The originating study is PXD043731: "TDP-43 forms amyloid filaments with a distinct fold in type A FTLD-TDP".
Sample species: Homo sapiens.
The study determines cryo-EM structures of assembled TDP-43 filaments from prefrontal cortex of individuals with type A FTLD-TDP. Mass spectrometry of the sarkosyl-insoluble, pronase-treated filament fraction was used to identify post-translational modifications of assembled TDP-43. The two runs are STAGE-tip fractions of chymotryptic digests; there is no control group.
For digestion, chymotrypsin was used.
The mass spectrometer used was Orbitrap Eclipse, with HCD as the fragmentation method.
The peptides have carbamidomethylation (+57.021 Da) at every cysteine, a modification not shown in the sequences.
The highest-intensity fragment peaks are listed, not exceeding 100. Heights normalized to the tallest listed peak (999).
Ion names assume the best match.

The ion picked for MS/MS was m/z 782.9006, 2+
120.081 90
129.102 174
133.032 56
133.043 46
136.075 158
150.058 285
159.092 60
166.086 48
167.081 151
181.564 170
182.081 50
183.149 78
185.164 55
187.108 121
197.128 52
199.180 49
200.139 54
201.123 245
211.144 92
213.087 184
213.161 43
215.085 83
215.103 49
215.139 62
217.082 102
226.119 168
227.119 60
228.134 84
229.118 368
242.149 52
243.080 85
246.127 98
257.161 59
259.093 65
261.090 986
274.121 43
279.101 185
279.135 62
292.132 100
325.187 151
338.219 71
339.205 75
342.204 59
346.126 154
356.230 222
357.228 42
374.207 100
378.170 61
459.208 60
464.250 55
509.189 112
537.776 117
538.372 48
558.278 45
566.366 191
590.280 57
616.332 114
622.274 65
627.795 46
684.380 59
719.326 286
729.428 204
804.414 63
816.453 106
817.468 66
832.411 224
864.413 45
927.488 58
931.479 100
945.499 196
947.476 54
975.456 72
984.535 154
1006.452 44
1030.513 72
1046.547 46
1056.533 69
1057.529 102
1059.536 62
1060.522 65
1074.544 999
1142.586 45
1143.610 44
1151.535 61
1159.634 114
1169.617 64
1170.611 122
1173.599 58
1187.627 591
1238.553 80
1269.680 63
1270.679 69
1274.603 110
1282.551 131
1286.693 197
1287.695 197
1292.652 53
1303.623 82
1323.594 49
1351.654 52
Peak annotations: y1 +M at 150.058; y2 +E at 279.101; y3 +V at 378.170; b3 +KNL at 356.230; b5 +PI at 566.366; b6 +Y at 729.428; b7 +S at 816.453; b8 +E at 945.499; b9 +E at 1074.544; b9++ at 537.776; b10 +I at 1187.627; b11 +V at 1286.693; y2-H2O at 261.090; b2-NH3 at 226.119; b3-H2O at 338.219; b3-NH3 at 339.205; b8-H2O at 927.488; b8-H2O++ at 464.250; b9-H2O at 1056.533; b10-H2O at 1169.617; b10-NH3 at 1170.611; b11-NH3 at 1269.680; a5 at 538.372; a9 at 1046.547; a10 at 1159.634; internal LP-CO at 183.149; internal IV-CO at 185.164; internal NL-CO at 200.139; internal VE-CO at 201.123; internal LP at 211.144; internal IV at 213.161; internal SE at 217.082; internal NL at 228.134; internal VE at 229.118; internal EE at 259.093; internal NLP at 325.187; internal EIV at 342.204; internal SEE at 346.126; internal PIY at 374.207; internal SEEI at 459.208; internal YSEE at 509.189; internal PIYSE at 590.280; internal PIYSEE at 719.326; immonium Y at 136.075; b2-NH3 isotope at 227.119; b11-NH3 isotope at 1270.679; b11 isotope at 1287.695
Peptide: KNLPIYSEEIVEM
Confidence: 99%
Alternative assignments: none in contention
Chemical formula: C70H113N15O23S
Calculated monoisotopic mass: 1563.7854 Da
Precursor mass error: +0.8 ppm
Share of listed intensity explained: 65%
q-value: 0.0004
Termini: one end was not made by the enzyme
Residues whose order the peaks leave open: K1-L3, P4-I5